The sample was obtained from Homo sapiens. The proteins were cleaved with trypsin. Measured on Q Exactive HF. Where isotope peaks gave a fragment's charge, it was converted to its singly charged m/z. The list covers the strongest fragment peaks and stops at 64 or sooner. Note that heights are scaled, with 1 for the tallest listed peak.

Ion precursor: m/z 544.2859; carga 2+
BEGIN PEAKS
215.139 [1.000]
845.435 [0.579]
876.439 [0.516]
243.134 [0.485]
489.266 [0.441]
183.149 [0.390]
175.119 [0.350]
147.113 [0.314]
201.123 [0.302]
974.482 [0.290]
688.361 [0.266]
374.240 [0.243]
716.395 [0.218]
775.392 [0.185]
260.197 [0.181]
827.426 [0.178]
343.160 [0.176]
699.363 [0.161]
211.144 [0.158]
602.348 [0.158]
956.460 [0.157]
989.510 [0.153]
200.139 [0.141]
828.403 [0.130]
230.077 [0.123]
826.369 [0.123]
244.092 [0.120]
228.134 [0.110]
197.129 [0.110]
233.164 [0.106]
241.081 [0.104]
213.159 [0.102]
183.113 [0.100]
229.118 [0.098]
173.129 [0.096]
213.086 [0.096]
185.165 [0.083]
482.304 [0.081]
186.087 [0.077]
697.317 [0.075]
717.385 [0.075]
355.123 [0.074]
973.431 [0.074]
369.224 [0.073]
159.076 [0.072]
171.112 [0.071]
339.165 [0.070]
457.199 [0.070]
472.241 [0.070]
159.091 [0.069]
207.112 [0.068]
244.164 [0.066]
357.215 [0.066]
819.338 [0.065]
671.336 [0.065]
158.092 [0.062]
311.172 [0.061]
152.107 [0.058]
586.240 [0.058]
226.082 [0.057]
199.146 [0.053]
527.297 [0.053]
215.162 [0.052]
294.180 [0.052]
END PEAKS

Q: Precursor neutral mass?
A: Mass (neutral) 1086.557 Da, computed as (m/z − 1.00728) × 2.

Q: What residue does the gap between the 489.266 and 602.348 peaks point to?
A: That is a gap of 113.082, so it matches leucine or isoleucine (L/I) (residue mass 113.084).

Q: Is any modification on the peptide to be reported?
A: No, there is none to report.

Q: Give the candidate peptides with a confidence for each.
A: LEENIDNIK, probability 0.99

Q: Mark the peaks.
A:
mz,ion
147.113,y1
260.197,y2
374.240,y3
489.266,y4
602.348,y5
716.395,y6
845.435,y7
974.482,y8
243.134,b2
357.215,y3-17
472.241,y4-17
699.363,y6-17
827.426,y7-18
828.403,y7-17
956.460,y8-18
215.139,a2
200.139,int NI-28
201.123,int ID-28
226.082,int EN-18
228.134,int NI
229.118,int ID
230.077,int DN
244.092,int EN
343.160,int NID